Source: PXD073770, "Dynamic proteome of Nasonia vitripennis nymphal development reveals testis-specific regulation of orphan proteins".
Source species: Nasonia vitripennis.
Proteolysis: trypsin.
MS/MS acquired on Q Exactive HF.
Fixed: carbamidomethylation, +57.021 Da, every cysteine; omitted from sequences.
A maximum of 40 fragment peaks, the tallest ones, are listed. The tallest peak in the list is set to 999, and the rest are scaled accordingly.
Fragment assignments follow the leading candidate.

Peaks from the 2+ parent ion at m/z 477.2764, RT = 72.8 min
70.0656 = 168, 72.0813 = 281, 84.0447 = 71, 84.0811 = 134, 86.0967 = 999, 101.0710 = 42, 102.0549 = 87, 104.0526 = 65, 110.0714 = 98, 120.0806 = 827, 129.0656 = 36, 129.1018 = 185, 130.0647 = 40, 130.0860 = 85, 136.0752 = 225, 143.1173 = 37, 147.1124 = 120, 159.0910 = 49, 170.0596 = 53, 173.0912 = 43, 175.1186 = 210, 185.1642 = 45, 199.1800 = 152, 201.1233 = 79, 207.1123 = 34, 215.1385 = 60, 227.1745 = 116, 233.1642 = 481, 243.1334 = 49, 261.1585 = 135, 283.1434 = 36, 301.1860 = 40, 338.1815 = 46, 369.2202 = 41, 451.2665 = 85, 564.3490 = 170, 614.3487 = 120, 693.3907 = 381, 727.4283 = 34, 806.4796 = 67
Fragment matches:
175.1186 y1 +R
338.1815 y2 +Y
451.2665 y3 +L
564.3490 y4 +I
693.3907 y5 +E
806.4796 y6 +L
261.1585 b2 +FL
233.1642 a2
199.1800 int IL-CO
215.1385 int LE-CO
227.1745 int IL
243.1334 int LE
84.0447 imm E-H2O
86.0967 imm L/I
102.0549 imm E
120.0806 imm F
136.0752 imm Y
Proposed peptide: FLEILYR, probability 0.99
Calculated monoisotopic mass: 952.5382 Da | Error: +0.0 ppm | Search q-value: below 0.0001 | Taxon: Nasonia vitripennis | Order not fixed by the main ion series: none